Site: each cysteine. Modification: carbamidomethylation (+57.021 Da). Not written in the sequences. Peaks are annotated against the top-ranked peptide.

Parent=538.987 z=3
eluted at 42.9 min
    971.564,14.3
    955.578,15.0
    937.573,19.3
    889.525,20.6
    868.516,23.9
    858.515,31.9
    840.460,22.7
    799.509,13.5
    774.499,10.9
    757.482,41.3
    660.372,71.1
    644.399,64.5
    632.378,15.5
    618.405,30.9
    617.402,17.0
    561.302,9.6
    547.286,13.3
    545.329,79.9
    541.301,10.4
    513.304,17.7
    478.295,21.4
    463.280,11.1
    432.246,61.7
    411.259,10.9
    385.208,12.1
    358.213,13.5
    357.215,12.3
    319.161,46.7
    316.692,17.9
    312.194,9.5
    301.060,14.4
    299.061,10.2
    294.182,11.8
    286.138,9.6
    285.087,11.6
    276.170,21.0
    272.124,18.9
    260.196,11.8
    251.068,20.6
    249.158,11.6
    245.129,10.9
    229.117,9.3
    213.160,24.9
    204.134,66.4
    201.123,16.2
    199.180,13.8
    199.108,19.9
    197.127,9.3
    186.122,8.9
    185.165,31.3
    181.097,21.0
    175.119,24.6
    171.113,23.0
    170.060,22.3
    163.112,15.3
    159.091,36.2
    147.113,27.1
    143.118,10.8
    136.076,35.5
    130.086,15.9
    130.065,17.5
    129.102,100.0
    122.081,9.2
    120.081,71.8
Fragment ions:
mz,ion
147.11,y1 +K
204.13,y2 +G
319.16,y3 +D
432.25,y4 +L
545.33,y5 +I
644.40,y6 +V
757.48,y7 +L
955.58,y9 +PT
478.30,y9^2
276.17,b2 +FK
547.29,b5 +VDG
660.37,b6 +I
971.56,b9 +PTL
129.10,y1-H2O
130.09,y1-NH3
186.12,y2-H2O
937.57,y9-H2O
358.21,b3-NH3
840.46,b8-H2O
632.38,a6
143.12,GI-CO internal
171.11,GI internal
181.10,PT-H2O internal
185.17,LV-CO internal
199.11,PT internal
201.12,LD-CO internal
213.16,LV internal
229.12,LD internal
272.12,VDG internal
286.14,DGI internal
294.18,IPT-H2O internal
312.19,IPT internal
385.21,VDGI internal
411.26,PTLV internal
120.08,imm(F)
Possible identities:
* FKVDGIPTLVILDGK | almost certain, 99%
Molecular formula: C76H127N17O21
Calculated mass: 1613.9392 Da
Backbone bonds with an ion: 10 of 14
Measured neutral mass: 1613.939 Da
Residues the ladder does not order: F1-K2, V3-G5, P7-T8

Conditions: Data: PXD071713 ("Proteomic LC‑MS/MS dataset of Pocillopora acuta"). The sample under study is from Pocillopora acuta. Conditions of this sample: material: whole larvae (pool of 10); time: stage 4 settler. Cleavage enzyme: trypsin. Note that the data were acquired on Q Exactive HF with HCD fragmentation.